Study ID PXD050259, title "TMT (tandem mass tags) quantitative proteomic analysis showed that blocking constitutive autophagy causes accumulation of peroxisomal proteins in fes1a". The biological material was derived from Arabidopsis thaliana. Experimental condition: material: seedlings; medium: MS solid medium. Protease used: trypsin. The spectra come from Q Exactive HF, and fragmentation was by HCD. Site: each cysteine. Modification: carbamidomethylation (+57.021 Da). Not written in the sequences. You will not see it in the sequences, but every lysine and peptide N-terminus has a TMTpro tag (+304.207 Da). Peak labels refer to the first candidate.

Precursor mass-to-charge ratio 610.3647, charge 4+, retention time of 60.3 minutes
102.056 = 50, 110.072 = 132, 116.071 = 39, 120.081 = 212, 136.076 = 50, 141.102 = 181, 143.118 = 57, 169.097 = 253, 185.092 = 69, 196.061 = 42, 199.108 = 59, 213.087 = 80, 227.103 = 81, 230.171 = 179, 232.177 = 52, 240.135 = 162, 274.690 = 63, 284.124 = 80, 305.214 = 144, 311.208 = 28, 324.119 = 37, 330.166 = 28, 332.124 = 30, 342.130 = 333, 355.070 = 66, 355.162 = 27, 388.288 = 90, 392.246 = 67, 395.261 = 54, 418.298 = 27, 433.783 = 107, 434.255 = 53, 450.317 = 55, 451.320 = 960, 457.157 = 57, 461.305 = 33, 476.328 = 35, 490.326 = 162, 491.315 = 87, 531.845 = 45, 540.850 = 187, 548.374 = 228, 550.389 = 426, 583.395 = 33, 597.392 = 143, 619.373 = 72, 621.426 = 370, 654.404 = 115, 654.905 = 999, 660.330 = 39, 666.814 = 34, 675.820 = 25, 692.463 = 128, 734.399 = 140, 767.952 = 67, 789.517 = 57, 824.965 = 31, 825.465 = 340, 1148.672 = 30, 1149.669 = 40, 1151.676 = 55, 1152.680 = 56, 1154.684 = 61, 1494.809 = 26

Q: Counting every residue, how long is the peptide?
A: It contains 14 residues.

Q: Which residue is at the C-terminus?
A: Lysine (K)

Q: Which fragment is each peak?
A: y1 (451.320) | y2 (550.389) | y3 (621.426) | y4 (692.463) | y5 (789.517) | y5^2+ (395.261) | b1 (434.255) | b2^2+ (433.783) | b3^2+ (490.326) | b4^2+ (540.850) | b5^2+ (597.392) | b6^2+ (654.905) | b8^2+ (767.952) | b9^2+ (825.465) | b4-H2O^2+ (531.845) | internal PA-CO (141.102) | internal PA (169.097) | internal DP-CO (185.092) | internal PE-CO (199.108) | internal DP (213.087) | internal PE (227.103) | internal PAA (240.135) | internal DPA (284.124) | internal DPE-H2O (324.119) | internal TLD (330.166) | internal DPE (342.130) | internal DPAA (355.162) | internal DPED (457.157) | imm(E) (102.056) | cleaved tag (305.214)

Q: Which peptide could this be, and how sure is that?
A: EKITLDPEDPAAVK 0.99